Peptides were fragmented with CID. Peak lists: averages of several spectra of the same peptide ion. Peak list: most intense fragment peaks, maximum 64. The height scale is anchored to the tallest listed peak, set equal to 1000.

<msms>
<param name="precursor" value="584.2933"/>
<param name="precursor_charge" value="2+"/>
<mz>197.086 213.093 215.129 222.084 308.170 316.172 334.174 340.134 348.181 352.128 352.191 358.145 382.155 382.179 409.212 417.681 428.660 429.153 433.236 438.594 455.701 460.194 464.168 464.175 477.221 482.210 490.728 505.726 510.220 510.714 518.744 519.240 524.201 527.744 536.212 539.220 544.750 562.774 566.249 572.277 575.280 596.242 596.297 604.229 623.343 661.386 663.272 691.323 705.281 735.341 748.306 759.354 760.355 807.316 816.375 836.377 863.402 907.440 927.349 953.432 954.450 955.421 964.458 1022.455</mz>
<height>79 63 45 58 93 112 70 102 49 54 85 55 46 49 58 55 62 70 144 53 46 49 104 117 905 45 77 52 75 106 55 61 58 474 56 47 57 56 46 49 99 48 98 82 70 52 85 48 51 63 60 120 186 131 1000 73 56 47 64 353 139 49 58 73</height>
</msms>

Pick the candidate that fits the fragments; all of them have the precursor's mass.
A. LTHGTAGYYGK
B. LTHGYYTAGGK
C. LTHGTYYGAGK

Select B (LTHGYYTAGGK).

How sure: 0.99
Peak annotations:
* 433.236 = y5
* 596.297 = y6
* 759.354 = y7
* 816.375 = y8
* 953.432 = y9
* 477.221 = y9^2+
* 527.744 = y10^2+
* 352.191 = b3
* 409.212 = b4
* 572.277 = b5
* 735.341 = b6
* 836.377 = b7
* 907.440 = b8
* 964.458 = b9
* 518.744 = y10-H2O^2+
* 519.240 = y10-NH3^2+
* 334.174 = b3-H2O
* 575.280 = prec-H2O^2+
* 358.145 = HGY internal
* 954.450 = y9 isotope